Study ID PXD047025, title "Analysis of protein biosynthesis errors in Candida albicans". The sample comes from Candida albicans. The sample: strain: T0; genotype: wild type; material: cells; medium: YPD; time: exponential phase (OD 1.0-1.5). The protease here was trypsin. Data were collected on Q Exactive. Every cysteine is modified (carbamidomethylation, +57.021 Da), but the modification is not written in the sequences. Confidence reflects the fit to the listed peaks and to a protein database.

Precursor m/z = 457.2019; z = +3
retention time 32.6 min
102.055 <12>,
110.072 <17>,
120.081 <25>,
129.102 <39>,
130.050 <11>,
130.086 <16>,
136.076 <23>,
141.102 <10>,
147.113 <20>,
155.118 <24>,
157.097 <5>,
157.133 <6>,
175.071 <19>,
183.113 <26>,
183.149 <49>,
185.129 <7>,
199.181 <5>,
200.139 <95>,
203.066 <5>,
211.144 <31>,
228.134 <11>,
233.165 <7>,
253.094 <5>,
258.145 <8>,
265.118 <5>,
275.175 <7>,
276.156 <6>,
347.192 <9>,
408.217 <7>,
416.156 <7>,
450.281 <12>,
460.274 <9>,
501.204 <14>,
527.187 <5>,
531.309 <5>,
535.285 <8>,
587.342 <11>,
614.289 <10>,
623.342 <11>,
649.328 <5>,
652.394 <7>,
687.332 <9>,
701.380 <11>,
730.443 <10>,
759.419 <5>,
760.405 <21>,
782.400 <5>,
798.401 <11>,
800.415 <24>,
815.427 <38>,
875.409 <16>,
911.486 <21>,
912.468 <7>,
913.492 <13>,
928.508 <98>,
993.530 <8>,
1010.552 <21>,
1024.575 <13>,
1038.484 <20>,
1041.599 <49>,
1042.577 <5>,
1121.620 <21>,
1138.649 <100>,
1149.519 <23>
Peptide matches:
* DSEYDHYLAEK (99%)
Modifications: none; Chemical formula: C60H84N14O23; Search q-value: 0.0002; From protein: Probable electron transfer flavoprotein subunit alpha (CAALFM_C604560WA, A0A1D8PQF9); Protein positions: 78-88; Organism: Candida albicans; Residues the ladder does not order: D1-S2
Peak annotations: 129.102 is y1-H2O; 1149.519 is y9-H2O; 136.076 is imm Y; 760.405 is y6; 1038.484 is y8; 147.113 is y1; 175.071 is a2; 110.072 is imm H; 875.409 is y7; 130.086 is y1-NH3; 102.055 is imm E; 623.342 is y5; 347.192 is y3; 460.274 is y4; 258.145 is y2-H2O; 276.156 is y2; 203.066 is b2
Likely co-fragmented peptide: NLPLLNNHFRK (3+), giving 228.134 is b2; 450.281 is y3; 587.342 is y4; 701.380 is y5; 815.427 is y6; 928.508 is y7; 1041.599 is y8; 1138.649 is y9